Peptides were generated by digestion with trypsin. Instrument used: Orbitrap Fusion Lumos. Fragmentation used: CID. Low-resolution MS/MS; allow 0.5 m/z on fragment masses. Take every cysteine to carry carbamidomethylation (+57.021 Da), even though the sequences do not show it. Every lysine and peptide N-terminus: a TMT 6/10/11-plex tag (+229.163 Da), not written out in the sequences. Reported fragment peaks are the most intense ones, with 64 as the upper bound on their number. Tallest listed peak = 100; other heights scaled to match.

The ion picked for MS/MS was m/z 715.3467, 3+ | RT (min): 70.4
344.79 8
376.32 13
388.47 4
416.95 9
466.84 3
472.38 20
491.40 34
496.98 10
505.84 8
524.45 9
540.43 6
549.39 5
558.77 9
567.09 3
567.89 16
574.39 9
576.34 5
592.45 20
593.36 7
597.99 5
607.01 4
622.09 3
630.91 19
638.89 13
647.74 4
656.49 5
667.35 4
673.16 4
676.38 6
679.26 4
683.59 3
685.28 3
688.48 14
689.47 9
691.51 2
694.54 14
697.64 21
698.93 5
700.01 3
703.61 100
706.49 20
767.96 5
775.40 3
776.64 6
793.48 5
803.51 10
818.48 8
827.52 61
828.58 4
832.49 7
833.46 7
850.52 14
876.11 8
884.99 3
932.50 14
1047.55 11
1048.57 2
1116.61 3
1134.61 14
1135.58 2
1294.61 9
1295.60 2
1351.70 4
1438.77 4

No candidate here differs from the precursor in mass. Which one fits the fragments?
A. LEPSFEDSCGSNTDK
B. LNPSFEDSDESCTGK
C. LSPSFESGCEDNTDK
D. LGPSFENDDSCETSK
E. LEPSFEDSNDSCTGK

(A)
How many b and y ions does each candidate match? 18 for A, 3 for B, 5 for C, 2 for D and 11 for E.

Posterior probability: 0.99
Assignments: 376.32 (y1) | 472.38 (b2) | 491.40 (y2) | 496.98 (y7-H2O 2+) | 505.84 (y7 2+) | 524.45 (b7 2+) | 540.43 (y8-H2O 2+) | 549.39 (y8 2+) | 558.77 (b8-H2O 2+) | 567.89 (b8 2+) | 574.39 (y3-H2O) | 592.45 (y3) | 593.36 (y3 isotope) | 607.01 (y9 2+) | 638.89 (b9-H2O 2+) | 656.49 (b4) | 667.35 (b10-H2O 2+) | 676.38 (b10 2+) | 688.48 (y4-H2O) | 706.49 (y4) | 767.96 (b12-H2O 2+) | 793.48 (y5) | 803.51 (b5) | 818.48 (b13-H2O 2+) | 827.52 (b13 2+) | 832.49 (y6-H2O) | 850.52 (y6) | 876.11 (b14-H2O 2+) | 884.99 (b14 2+) | 932.50 (b6) | 1047.55 (b7) | 1048.57 (b7 isotope) | 1116.61 (b8-H2O) | 1134.61 (b8) | 1135.58 (b8 isotope) | 1294.61 (b9) | 1295.60 (b9 isotope) | 1351.70 (b10) | 1438.77 (b11)